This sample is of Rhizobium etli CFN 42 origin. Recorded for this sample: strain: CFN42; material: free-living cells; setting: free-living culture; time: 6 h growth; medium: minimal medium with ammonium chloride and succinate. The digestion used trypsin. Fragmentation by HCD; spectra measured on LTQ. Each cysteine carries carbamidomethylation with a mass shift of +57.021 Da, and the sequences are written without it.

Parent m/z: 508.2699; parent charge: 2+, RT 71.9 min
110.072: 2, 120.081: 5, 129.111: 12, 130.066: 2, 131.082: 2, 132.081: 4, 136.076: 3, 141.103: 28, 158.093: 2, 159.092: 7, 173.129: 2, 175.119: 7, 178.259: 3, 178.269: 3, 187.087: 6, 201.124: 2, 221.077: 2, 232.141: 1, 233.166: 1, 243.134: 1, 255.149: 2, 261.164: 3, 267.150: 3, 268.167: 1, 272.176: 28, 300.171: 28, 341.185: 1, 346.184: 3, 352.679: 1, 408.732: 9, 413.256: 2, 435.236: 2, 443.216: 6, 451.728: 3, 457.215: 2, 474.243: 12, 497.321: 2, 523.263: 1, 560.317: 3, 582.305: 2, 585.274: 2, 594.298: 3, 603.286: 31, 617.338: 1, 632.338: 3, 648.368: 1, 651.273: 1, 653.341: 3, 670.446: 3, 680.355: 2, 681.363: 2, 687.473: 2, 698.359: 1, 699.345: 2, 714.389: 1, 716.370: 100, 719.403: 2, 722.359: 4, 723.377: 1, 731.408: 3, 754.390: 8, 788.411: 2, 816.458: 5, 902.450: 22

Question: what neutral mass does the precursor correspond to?
Evaluating 2 × (m/z − 1.00728) gives 1014.525 Da.

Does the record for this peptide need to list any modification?
No reportable modification.

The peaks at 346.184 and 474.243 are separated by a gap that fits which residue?
The match is glutamine (Q): gap 128.059, residue mass 128.059.

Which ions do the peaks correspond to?
175.119: y1, 232.141: y2, 346.184: y3, 474.243: y4, 603.286: y5, 716.370: y6, 902.450: y7, 451.728: y7++, 300.171: b2, 413.256: b3, 158.093: y1-NH3, 457.215: y4-NH3, 585.274: y5-H2O, 698.359: y6-H2O, 699.345: y6-NH3, 443.216: y7-NH3++, 272.176: a2, 243.134: internal LE, 159.092: Imm-W

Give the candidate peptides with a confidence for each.
#1 IWLEQNGR, probability 0.99

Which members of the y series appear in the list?
y1, y2, y3, y4, y5, y6 and y7.